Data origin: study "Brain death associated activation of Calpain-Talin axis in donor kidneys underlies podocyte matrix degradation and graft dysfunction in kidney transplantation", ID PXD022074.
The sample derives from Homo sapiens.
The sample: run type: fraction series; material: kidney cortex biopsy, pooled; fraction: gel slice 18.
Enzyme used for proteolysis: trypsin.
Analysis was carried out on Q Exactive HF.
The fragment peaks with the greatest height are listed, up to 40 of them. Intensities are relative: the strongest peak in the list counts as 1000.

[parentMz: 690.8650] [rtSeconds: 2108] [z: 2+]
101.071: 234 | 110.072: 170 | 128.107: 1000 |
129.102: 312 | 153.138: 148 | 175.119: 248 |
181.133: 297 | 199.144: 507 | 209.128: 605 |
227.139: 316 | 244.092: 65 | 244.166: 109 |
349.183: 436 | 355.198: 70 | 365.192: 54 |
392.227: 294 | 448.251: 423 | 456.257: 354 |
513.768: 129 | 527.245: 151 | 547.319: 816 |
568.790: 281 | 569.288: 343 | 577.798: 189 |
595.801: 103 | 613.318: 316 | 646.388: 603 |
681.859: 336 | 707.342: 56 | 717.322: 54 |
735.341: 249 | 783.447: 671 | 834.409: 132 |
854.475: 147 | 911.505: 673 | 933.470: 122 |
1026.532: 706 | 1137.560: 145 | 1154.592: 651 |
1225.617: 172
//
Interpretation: [+42.0106]-LAQDGAHVVVSSR, likely, 80% / none of these, long shot, 20%
Precursor neutral mass: 1379.715 Da
Annotation: 128.107: a1; 547.319: y5; 1026.532: y10; 911.505: y9; 783.447: y7; 1154.592: y11; 209.128: b2-H2O; 646.388: y6; 199.144: a2; 349.183: y3; 448.251: y4; 456.257: y9²⁺; 569.288: y11-NH3²⁺; 681.859: precursor-H2O²⁺; 227.139: b2; 613.318: y12²⁺; 392.227: y7²⁺; 568.790: y11-H2O²⁺; 735.341: b7; 175.119: y1; 101.071: immonium Q; 577.798: y11²⁺; 1225.617: y12; 110.072: immonium H; 527.245: b5; 1137.560: y11-NH3; 834.409: b8; 513.768: y10²⁺; 933.470: b9; 355.198: b3; 244.092: int QD; 707.342: a7; 365.192: int GAHV